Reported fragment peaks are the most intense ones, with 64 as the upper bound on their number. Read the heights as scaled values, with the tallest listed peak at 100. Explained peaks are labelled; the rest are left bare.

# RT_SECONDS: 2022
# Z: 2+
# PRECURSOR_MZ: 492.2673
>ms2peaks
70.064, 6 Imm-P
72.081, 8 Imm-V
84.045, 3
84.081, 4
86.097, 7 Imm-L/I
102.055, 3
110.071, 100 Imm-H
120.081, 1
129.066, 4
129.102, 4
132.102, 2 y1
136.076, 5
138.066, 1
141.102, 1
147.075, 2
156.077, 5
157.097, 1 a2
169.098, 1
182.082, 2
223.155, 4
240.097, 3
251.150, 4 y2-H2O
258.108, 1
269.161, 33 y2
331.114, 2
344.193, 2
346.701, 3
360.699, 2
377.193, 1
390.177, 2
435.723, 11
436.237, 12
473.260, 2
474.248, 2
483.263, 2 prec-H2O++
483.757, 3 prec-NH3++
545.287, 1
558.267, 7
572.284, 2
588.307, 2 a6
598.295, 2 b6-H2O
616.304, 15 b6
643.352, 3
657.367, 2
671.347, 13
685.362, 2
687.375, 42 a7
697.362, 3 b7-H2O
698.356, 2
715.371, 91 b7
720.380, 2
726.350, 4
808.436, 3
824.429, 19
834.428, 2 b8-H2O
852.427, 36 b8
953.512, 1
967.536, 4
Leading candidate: SPRSSTVHI
Confidence: almost certain
Molecular formula: C41H70N14O14
Theoretical neutral mass: 982.5196 Da
Precursor error: +0.5 ppm
Bond coverage: 3 of 8
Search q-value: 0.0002
Species: Homo sapiens
Measured neutral mass: 982.520 Da

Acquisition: The biological material was derived from Homo sapiens. Experimental condition: extract: MHC class I immunoprecipitated peptides. No protease digestion was performed before the peptides were measured. Mass spectrometer used: orbitrap.